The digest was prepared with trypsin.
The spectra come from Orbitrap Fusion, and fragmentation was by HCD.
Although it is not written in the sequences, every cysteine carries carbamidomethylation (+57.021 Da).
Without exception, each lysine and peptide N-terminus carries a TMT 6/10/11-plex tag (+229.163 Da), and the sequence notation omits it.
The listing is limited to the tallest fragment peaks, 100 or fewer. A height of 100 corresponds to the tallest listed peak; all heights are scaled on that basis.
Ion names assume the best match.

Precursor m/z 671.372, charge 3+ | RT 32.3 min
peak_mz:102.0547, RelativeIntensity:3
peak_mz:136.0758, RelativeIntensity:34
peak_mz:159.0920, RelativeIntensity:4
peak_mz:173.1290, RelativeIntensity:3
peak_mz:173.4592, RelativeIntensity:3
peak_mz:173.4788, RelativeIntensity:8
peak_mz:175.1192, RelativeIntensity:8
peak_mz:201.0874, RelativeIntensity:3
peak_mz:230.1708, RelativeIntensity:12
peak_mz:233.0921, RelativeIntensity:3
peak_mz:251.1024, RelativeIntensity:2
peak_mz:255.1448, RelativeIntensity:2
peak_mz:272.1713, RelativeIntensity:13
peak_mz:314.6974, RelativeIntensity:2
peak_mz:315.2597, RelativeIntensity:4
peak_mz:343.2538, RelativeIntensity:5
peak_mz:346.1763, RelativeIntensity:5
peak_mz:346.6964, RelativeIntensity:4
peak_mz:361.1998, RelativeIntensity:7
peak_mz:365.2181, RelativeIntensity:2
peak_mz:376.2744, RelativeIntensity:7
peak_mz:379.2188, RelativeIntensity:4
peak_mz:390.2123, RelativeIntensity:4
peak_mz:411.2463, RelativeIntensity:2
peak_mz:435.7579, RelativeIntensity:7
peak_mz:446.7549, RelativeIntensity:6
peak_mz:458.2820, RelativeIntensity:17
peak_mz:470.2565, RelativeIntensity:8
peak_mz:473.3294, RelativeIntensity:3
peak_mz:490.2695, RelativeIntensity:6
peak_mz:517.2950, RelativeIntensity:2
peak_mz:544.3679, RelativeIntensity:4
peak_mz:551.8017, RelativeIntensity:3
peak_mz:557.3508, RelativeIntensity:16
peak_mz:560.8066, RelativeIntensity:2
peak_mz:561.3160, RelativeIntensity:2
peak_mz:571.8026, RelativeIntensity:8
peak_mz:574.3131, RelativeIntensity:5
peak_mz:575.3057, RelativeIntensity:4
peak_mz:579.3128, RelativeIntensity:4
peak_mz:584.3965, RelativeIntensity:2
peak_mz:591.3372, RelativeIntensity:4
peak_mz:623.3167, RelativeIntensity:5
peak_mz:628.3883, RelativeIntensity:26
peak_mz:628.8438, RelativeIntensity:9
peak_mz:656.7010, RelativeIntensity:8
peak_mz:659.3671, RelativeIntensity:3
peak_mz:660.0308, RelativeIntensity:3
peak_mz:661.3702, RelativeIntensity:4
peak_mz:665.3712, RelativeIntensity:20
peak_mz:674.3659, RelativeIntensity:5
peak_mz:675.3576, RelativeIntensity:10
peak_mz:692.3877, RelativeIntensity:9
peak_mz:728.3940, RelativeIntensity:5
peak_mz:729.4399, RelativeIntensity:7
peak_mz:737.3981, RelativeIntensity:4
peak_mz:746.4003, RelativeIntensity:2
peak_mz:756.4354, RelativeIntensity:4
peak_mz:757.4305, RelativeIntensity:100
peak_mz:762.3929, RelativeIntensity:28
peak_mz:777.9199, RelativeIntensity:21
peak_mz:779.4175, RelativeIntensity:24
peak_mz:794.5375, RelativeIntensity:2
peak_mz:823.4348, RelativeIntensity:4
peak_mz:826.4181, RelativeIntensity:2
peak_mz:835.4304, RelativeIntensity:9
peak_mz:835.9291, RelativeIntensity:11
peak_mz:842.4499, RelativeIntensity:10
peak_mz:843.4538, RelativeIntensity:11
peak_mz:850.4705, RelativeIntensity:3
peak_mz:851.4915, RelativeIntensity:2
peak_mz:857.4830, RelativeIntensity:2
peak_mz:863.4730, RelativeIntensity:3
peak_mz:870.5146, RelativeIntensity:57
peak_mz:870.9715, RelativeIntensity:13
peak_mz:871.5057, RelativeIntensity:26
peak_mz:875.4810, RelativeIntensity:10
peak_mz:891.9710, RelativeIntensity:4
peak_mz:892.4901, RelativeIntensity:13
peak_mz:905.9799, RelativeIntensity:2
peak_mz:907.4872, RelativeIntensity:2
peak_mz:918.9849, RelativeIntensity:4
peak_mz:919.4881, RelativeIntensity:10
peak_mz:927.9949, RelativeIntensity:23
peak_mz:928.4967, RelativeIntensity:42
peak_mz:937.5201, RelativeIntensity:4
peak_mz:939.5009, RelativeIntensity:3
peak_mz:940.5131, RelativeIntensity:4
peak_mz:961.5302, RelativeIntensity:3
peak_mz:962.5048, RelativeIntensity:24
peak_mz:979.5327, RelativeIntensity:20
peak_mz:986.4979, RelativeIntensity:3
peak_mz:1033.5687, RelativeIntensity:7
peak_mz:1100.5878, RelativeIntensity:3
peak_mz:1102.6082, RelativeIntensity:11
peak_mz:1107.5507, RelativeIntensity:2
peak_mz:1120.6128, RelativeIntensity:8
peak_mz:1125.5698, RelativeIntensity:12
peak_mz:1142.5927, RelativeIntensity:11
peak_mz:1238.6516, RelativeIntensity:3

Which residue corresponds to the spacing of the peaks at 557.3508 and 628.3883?
Difference 71.0375, in line with alanine (A) (residue mass 71.0371).

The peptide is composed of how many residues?
The peptide is 15 residues long.

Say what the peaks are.
175.1192 → y1+ +R
272.1713 → y2+ +P
591.3372 → y4+ +YR
692.3877 → y5+ +T
346.6964 → y5++
779.4175 → y6+ +S
390.2123 → y6++
446.7549 → y7++ +L
979.5327 → y8+ +S
490.2695 → y8++
1142.5927 → y9+ +Y
571.8026 → y9++
777.9199 → y13++
835.4304 → y14++ +D
343.2538 → b1+ +L
458.2820 → b2+ +D
557.3508 → b3+ +V
628.3883 → b4+ +A
757.4305 → b5+ +E
870.5146 → b6+ +I
1033.5687 → b7+ +Y
1120.6128 → b8+ +S
870.9715 → b13++
255.1448 → y2-NH3+
411.2463 → y3-NH3+
574.3131 → y4-NH3+
675.3576 → y5-NH3+
762.3929 → y6-NH3+
875.4810 → y7-NH3+
961.5302 → y8-H2O+
962.5048 → y8-NH3+
1125.5698 → y9-NH3+
1238.6516 → y10-NH3+
1102.6082 → b8-H2O+
315.2597 → a1+
729.4399 → a5+
665.3712 → precursor-H2O+++
201.0874 → internal AE
233.0921 → internal YS-H2O
251.1024 → internal YS
102.0547 → E immonium
136.0758 → Y immonium
230.1708 → tag ion
835.9291 → y14++ 13C

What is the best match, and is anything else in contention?
LDVAEIYSLSTYRPR
Match confidence: 99%
Other contenders: n/a

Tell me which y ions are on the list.
y1, y2, y4, y5, y6, y7, y8, y9, y13 and y14.

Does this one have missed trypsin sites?
None present.